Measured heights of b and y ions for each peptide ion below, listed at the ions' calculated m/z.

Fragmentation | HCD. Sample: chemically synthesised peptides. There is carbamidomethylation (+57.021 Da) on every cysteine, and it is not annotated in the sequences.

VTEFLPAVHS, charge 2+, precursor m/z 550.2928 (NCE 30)
106.050 3 y1+
201.123 29 b2+
243.109 36 y2+
255.637 7 y5++
330.166 12 b3+
342.177 7 y3+
413.214 3 y4+
450.235 2 y8++
477.234 8 b4+
500.759 2 y9++
510.267 100 y5+
590.318 2 b5+
623.351 25 y6+
770.420 30 y7+
899.462 27 y8+
1000.510 9 y9+

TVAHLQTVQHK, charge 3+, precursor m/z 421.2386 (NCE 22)
147.113 1 y1+
201.123 12 b2+
284.172 1 y2+
409.219 2 b4+
412.230 2 y3+
427.248 2 y7++
495.778 6 y8++
511.299 2 y4+
531.296 100 y9++
580.830 13 y10++
612.346 4 y5+
740.405 2 y6+
853.489 4 y7+

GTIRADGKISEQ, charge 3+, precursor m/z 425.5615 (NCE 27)
147.076 100 y1+
363.151 13 y3+
400.225 13 b8++
500.283 13 b10++
502.262 7 y9++
564.804 40 b11++
614.326 13 b6+
661.352 13 y6+
799.442 27 b8+

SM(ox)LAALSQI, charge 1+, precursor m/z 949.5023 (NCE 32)
235.075 93 b2+
260.160 12 y2+
347.193 15 y3+
348.159 100 b3+
419.196 84 b4+
460.277 3 y4+
490.233 78 b5+
531.314 2 y5+
603.317 20 b6+
690.349 5 b7+
818.408 3 b8+